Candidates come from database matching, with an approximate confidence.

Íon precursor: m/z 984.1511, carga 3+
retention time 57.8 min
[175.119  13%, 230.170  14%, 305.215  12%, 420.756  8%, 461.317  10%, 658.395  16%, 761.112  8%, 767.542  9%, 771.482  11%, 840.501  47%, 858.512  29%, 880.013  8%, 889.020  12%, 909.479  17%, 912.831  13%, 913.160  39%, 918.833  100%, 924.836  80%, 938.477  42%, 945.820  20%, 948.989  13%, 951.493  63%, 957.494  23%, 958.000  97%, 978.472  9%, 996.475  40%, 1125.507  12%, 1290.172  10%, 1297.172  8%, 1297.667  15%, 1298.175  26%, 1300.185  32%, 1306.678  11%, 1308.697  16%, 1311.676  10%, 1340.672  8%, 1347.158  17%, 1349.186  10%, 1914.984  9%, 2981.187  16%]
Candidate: [TMTpro]-RQS[Phospho]IS[Phospho]PPYK[TMTpro]EPSAYQSSTR, probability 90%
Monoisotopic mass: 2949.4284 Da
Precursor mass error: +1.0 ppm
Intensity explained: 38%
Bonds covered: 6 of 18
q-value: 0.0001
Interpreted peaks:
958.000	y14^2
951.493	parent-H3PO4^3
938.477	b5-H3PO4
996.475	y9
909.479	y13^2
658.395	b3-H3PO4
948.989	y14-H2O^2
175.119	y1
305.215	cleaved tag
1125.507	y10
771.482	b4-H3PO4
461.317	b1
978.472	parent-NH3^3
1914.984	y14

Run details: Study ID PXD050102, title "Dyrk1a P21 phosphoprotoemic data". This one is from Mus musculus. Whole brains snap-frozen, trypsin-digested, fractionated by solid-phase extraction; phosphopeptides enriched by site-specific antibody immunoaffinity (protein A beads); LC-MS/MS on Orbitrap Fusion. The sample: material: whole brain; time: postnatal day 21; extract: phosphopeptide immunoaffinity enrichment. The sample was digested using trypsin. Data were collected with HCD fragmentation on Orbitrap Fusion.